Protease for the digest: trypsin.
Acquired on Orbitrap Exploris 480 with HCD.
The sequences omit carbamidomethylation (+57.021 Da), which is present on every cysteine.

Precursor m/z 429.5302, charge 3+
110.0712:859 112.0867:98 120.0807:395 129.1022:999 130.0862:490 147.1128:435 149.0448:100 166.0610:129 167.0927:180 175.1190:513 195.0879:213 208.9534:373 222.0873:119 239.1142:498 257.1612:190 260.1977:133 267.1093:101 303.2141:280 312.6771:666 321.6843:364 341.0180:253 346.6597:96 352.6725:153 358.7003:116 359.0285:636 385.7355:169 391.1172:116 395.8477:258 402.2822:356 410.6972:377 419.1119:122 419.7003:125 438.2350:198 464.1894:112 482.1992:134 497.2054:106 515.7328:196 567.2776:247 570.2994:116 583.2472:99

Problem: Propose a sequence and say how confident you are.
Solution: THEGGTHESGFK
Confidence: 99%

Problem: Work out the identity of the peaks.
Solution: 110.0712: immonium H | 120.0807: immonium F | 129.1022: y1-H2O | 130.0862: y1-NH3 | 147.1128: y1 | 239.1142: b2 | 352.6725: y6++ | 395.8477: y11+++ | 438.2350: y4 | 464.1894: b5-H2O | 482.1992: b5 | 497.2054: b10++ | 515.7328: y10-H2O++ | 567.2776: y5 | 583.2472: b6